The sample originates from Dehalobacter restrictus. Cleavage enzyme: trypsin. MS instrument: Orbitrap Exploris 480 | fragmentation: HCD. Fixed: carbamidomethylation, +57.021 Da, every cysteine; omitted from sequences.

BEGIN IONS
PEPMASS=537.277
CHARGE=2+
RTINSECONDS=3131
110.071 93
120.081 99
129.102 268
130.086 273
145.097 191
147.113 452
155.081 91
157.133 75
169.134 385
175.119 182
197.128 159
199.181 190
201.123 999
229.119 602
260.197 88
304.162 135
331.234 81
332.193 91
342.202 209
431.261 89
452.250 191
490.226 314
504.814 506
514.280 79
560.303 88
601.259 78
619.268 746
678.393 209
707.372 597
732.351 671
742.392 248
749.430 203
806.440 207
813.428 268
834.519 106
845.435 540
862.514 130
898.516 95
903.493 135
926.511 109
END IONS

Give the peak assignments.
y1 at 175.119; a2 at 201.123; b2 at 229.119; y2 at 304.162; b3 at 342.202; y4 at 490.226; y5-H2O at 601.259; y5 at 619.268; y6 at 732.351; y7 at 845.435

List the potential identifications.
{"DILIEGEER": "99%"}

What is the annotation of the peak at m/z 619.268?
The signal at m/z 619.268 corresponds to y5, namely the last 5 residues (EGEER), charge 1+.

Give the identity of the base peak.
The annotation at m/z 201.123 is a2, which stands for the first 2 residues (DI), charge 1+, minus CO.

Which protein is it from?
Stage V sporulation protein S (GQ588_06315, A0A857DJC7), residues 68 to 76.

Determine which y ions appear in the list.
y1, y2, y4, y5, y6 and y7.